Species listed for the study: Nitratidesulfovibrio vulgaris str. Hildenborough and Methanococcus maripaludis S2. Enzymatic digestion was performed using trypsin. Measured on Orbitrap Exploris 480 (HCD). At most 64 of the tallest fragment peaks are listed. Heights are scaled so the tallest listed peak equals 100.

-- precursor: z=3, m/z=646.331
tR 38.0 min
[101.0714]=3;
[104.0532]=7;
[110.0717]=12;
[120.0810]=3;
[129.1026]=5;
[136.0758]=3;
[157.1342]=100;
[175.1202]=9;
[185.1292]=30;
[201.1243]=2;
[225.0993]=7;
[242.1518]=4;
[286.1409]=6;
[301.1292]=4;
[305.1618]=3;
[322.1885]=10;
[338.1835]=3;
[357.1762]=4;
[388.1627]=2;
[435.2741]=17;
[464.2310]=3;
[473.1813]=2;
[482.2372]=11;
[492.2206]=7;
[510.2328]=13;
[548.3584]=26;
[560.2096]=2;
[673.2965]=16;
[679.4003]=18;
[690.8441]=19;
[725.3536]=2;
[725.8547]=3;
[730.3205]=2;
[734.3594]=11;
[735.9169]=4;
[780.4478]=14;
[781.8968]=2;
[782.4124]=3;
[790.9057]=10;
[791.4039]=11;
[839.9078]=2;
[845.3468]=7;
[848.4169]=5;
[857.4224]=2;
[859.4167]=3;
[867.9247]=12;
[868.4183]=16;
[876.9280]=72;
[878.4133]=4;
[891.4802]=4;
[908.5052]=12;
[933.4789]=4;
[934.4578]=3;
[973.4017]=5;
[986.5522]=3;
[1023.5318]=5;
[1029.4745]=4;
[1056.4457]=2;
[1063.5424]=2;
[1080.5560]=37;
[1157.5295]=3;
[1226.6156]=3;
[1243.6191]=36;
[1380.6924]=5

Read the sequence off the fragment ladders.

Precursor neutral mass is 1935.971 Da (m/z 646.331, charge state 3+).

Take water plus a proton (19.018) as the start and read the y series from the C-terminus:
y1 175.1202: +156.1024 = R
y2 322.1885: +147.0683 = F
y3 435.2741: +113.0856 = L/I
y4 548.3584: +113.0843 = L/I
y5 679.4003: +131.0419 = M
y6 780.4478: +101.0475 = T
y7 908.5052: +128.0574 = Q
y8 1023.5318: +115.0266 = D
y9 1080.5560: +57.0242 = G
y10 1243.6191: +163.0631 = Y
y11 1380.6924: +137.0733 = H
Remainder from the last y ion to MH+: 556.29 = a gap, not read here

The b series is read from the N-terminus and starts from a proton (1.007):
b2 185.1292: +184.1219 = perhaps A + L/I (order unknown)
b3 242.1518: +57.0226 = G
b4 357.1762: +115.0244 = D
b(n) 857.4224: +500.2462 = a gap, not read here
b(n) 1029.4745: +172.0521 = perhaps D + G (order unknown)
b(n) 1157.5295: +128.0550 = Q

Joining the ladders at b 357.1762 and y 1380.6924: 200.12 = perhaps L/I + S, or T + V (order unknown)

Combined: [gap 184.1219]GD[gap 200.12]HYGDQTMLLFR. These steps give only the mass of each gap. Mass does not tell L from I, so L stands for either.

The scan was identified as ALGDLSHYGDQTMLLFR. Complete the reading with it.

AL accounts for the 184.1219 gap (calc. 184.121).
LS accounts for the 200.12 gap (calc. 200.116).
Total: 1935.951 Da calculated, 1935.971 Da from the precursor.

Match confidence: 99%
Peak assignments: [(175.12, "y1"), (322.19, "y2"), (435.27, "y3"), (548.36, "y4"), (679.40, "y5"), (780.45, "y6"), (908.51, "y7"), (1023.53, "y8"), (1080.56, "y9"), (1243.62, "y10"), (1380.69, "y11"), (690.84, "y11 2+"), (734.36, "y12 2+"), (790.91, "y13 2+"), (848.42, "y14 2+"), (876.93, "y15 2+"), (933.48, "y16 2+"), (185.13, "b2"), (242.15, "b3"), (357.18, "b4"), (857.42, "b8"), (1029.47, "b10"), (1157.53, "b11"), (305.16, "y2-NH3"), (891.48, "y7-NH3"), (1063.54, "y9-NH3"), (725.35, "y12-H2O 2+"), (725.85, "y12-NH3 2+"), (781.90, "y13-H2O 2+"), (839.91, "y14-NH3 2+"), (867.92, "y15-H2O 2+"), (868.42, "y15-NH3 2+"), (157.13, "a2"), (201.12, "internal LS"), (225.10, "internal SH"), (286.14, "internal LGD"), (301.13, "internal HY"), (338.18, "internal LSH"), (388.16, "internal SHY"), (473.18, "internal HYGD"), (101.07, "immonium Q"), (104.05, "immonium M"), (110.07, "immonium H"), (120.08, "immonium F"), (136.08, "immonium Y"), (791.40, "y13 2+ iso1")]